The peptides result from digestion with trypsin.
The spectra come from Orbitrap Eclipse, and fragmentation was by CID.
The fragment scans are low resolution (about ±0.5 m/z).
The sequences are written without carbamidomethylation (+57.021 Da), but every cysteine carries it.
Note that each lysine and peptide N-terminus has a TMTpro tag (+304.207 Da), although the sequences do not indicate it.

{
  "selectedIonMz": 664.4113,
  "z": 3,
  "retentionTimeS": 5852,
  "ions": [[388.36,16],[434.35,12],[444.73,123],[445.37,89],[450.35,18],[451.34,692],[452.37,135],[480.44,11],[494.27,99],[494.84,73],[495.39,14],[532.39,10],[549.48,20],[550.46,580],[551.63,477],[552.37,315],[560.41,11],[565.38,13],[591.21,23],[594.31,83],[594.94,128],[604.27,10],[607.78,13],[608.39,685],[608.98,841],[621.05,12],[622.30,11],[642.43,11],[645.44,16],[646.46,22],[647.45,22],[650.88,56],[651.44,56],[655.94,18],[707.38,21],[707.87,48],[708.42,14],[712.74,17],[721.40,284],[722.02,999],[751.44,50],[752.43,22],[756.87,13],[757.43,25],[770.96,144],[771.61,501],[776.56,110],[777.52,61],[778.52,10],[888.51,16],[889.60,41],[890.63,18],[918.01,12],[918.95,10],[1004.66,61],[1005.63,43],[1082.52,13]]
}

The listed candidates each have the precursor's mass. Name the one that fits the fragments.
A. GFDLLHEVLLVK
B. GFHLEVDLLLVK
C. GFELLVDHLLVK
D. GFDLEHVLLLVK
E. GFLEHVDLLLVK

E

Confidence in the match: firm
Peak assignments: 444.73: b(5)++, 451.34: y(1)+, 452.37: y(1)+ M+1, 494.27: b(6)++, 550.46: y(2)+, 552.37: y(7)++, 594.31: a(3)+, 608.39: b(8)++, 646.46: y(3)-NH3+, 721.40: b(10)++, 751.44: b(4)+, 752.43: b(4)+ M+1, 770.96: b(11)++, 776.56: y(4)+, 777.52: y(4)+ M+1, 889.60: y(5)+, 890.63: y(5)+ M+1, 1004.66: y(6)+, 1005.63: y(6)+ M+1